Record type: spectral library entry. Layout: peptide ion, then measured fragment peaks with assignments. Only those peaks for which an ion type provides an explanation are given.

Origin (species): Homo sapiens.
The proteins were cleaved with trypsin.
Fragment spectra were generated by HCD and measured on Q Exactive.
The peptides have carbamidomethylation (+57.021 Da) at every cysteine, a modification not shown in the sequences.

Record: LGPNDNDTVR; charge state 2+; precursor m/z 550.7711
mz=86.097 h=0.35 ion=imm L/I
mz=87.056 h=0.03 ion=imm N
mz=127.087 h=0.06 ion=internal-GP-CO
mz=143.118 h=0.28 ion=a2
mz=155.082 h=0.05 ion=internal-GP
mz=171.113 h=0.44 ion=b2
mz=173.129 h=0.04 ion=internal-TV-CO
mz=175.119 h=0.16 ion=y1
mz=201.124 h=0.02 ion=internal-TV
mz=212.103 h=0.06 ion=internal-PN
mz=274.188 h=0.03 ion=y2
mz=327.131 h=0.03 ion=internal-PND
mz=375.235 h=0.09 ion=y3
mz=384.154 h=0.02 ion=internal-GPND
mz=457.204 h=0.08 ion=y8-NH3++
mz=465.718 h=1.00 ion=y8++
mz=485.714 h=0.08 ion=y9-NH3++
mz=490.263 h=0.06 ion=y4
mz=494.229 h=0.37 ion=y9++
mz=604.305 h=0.12 ion=y5
mz=719.331 h=0.16 ion=y6
mz=833.372 h=0.20 ion=y7
mz=987.450 h=0.12 ion=y9
Confidence in the match: confident

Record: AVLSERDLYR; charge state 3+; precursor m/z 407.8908
mz=86.097 h=0.31 ion=imm L/I
mz=136.076 h=0.04 ion=imm Y
mz=143.118 h=0.41 ion=a2
mz=171.113 h=0.13 ion=b2
mz=175.119 h=0.09 ion=y1
mz=183.113 h=0.02 ion=internal-LS-H2O
mz=201.123 h=0.02 ion=internal-LS
mz=361.699 h=0.03 ion=y5++
mz=426.220 h=0.03 ion=y6++
mz=451.267 h=0.05 ion=y3
mz=469.738 h=0.22 ion=y7++
mz=517.273 h=0.04 ion=y8-H2O++
mz=526.280 h=1.00 ion=y8++
mz=566.296 h=0.02 ion=y4
mz=575.814 h=0.09 ion=y9++
mz=921.440 h=0.03 ion=y7-NH3
Confidence in the match: confident

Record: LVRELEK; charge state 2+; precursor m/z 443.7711
mz=72.081 h=0.11 ion=imm V
mz=84.045 h=0.05 ion=imm E-H2O
mz=84.081 h=0.50 ion=imm K-NH3
mz=86.097 h=0.56 ion=imm L/I
mz=101.108 h=0.06 ion=imm K
mz=102.055 h=0.18 ion=imm E
mz=129.102 h=0.82 ion=y1-H2O
mz=130.086 h=0.51 ion=y1-NH3
mz=147.113 h=0.95 ion=y1
mz=185.165 h=0.23 ion=a2
mz=213.159 h=0.07 ion=b2
mz=258.145 h=0.12 ion=y2-H2O
mz=276.155 h=0.11 ion=y2
mz=369.260 h=0.04 ion=b3
mz=387.228 h=0.02 ion=y6++
mz=389.240 h=0.06 ion=y3
mz=434.770 h=0.13 ion=precursor-H2O++
mz=435.260 h=0.09 ion=precursor-NH3++
mz=470.309 h=0.04 ion=a4
mz=481.279 h=0.02 ion=b4-NH3
mz=498.304 h=0.16 ion=b4
mz=528.281 h=0.02 ion=internal-RELE
mz=583.389 h=0.11 ion=a5
mz=611.387 h=0.36 ion=b5
mz=656.373 h=0.04 ion=y5-H2O
mz=657.353 h=0.07 ion=y5-NH3
mz=674.384 h=0.17 ion=y5
mz=712.435 h=0.18 ion=a6
mz=740.429 h=1.00 ion=b6
mz=755.441 h=0.04 ion=y6-H2O
mz=756.433 h=0.02 ion=y6-NH3
mz=773.453 h=0.10 ion=y6
Confidence in the match: confident

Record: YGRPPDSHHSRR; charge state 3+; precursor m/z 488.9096
mz=110.072 h=0.18 ion=imm H
mz=112.087 h=0.06 ion=imm R-NH3
mz=136.076 h=0.13 ion=imm Y
mz=175.119 h=0.25 ion=y1
mz=203.067 h=0.03 ion=internal-DS
mz=225.098 h=0.02 ion=internal-SH
mz=269.645 h=0.03 ion=y4-NH3++
mz=278.159 h=0.09 ion=y4++
mz=346.688 h=0.03 ion=y5++
mz=377.192 h=0.15 ion=b3
mz=381.693 h=0.08 ion=y6-NH3++
mz=390.204 h=1.00 ion=y6++
mz=418.252 h=0.02 ion=y3
mz=482.909 h=0.21 ion=precursor-H2O+++
mz=483.239 h=0.40 ion=precursor-NH3+++
mz=538.285 h=0.03 ion=y4-NH3
mz=544.770 h=0.30 ion=y9++
mz=642.814 h=0.11 ion=y11-NH3++
mz=645.811 h=0.10 ion=b11++
mz=646.309 h=0.11 ion=b11++ isotope
mz=686.325 h=0.51 ion=b6
mz=910.415 h=0.06 ion=b8
Confidence in the match: confident